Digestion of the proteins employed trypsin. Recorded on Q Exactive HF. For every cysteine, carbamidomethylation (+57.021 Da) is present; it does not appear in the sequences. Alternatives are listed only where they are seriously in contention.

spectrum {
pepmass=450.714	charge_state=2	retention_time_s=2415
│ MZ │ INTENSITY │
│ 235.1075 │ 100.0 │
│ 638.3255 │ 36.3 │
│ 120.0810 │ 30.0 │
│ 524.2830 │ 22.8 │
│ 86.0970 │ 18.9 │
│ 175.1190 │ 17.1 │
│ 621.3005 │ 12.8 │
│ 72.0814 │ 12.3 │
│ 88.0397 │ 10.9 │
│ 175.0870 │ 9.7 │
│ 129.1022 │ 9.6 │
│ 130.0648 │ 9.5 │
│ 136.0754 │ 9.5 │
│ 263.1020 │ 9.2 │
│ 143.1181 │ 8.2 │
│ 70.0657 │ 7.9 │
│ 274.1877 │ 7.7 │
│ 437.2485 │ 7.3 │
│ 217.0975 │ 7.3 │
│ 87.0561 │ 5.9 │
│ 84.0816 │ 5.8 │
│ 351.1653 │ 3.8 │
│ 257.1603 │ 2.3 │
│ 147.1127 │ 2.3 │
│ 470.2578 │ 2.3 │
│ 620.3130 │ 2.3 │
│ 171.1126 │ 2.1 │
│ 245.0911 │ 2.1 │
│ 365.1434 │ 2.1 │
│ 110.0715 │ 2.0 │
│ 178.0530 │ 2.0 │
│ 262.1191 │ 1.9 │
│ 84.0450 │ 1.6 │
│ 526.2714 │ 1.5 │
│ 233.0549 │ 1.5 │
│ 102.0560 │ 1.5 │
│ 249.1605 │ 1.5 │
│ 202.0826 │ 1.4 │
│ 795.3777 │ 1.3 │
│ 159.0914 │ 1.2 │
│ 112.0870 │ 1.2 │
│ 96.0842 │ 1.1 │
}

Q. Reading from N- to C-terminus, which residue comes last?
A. The residue is arginine (R).

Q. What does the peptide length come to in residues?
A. Number of residues: 7.

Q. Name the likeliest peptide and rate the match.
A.
#1 DFNSYVR - firm

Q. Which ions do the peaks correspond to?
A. 175.1190 -> y1, 274.1877 -> y2, 437.2485 -> y3, 524.2830 -> y4, 638.3255 -> y5, 263.1020 -> b2, 257.1603 -> y2-NH3, 620.3130 -> y5-H2O, 621.3005 -> y5-NH3, 245.0911 -> b2-H2O, 88.0397 -> a1, 235.1075 -> a2, 202.0826 -> int NS, 262.1191 -> int FN, 365.1434 -> int NSY, 72.0814 -> immonium V, 87.0561 -> immonium N, 112.0870 -> immonium R-NH3, 120.0810 -> immonium F, 136.0754 -> immonium Y

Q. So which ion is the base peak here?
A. The m/z 235.1075 peak is a2, meaning the first 2 residues (DF), charge 1+, minus CO.